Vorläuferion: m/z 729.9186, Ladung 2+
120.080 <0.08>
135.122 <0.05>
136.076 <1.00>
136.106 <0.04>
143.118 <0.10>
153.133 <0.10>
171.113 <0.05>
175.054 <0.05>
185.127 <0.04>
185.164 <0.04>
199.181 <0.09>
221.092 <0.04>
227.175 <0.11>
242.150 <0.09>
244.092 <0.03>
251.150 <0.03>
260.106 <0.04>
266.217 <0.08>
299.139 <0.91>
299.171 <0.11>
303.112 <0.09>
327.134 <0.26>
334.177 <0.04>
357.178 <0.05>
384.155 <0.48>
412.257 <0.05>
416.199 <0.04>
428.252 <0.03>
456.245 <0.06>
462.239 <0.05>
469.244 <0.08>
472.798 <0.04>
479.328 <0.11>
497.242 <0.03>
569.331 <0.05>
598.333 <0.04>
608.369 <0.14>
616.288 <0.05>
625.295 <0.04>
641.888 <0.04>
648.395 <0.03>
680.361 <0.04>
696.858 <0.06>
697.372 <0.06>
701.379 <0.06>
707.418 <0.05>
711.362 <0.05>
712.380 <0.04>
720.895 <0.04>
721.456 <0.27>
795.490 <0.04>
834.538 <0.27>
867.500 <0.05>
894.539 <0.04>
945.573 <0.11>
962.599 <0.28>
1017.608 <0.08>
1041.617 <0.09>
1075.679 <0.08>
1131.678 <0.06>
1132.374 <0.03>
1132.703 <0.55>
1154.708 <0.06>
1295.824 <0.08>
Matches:
1. YYGLQILENVIK[+6.0201], probability 0.99
Mods: a heavy SILAC label on K12
Elemental formula: C63[13C]6H109N15O19
Precursor mass error: +0.1 ppm
Share of listed intensity explained: 79%
Protein: Exportin-1 (XPO1, O14980)
Peak annotations: y1 153.133 | y2 266.217 | y4 479.328 | y5 608.369 | y6 721.456 | y7 834.538 | y8 962.599 | y9 1075.679 | y10 1132.703 | b2 327.134 | b3 384.155 | b4 497.242 | b5 625.295 | y1-H2O 135.122 | y1-NH3 136.106 | y8-NH3 945.573 | y8-H2O++ 472.798 | a2 299.139 | a4 469.244 | GL-CO internal 143.118 | GL internal 171.113 | IL-CO internal 199.181 | YG internal 221.092 | IL internal 227.175 | LQ internal 242.150 | EN internal 244.092 | GLQ internal 299.171 | YGL internal 334.177 | LEN internal 357.178 | GLQI internal 412.257 | LENV internal 456.245 | YGLQ internal 462.239 | Imm-Y 136.076

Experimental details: The sample was taken from Homo sapiens. The enzyme used for digestion was trypsin. The data were collected using HCD fragmentation.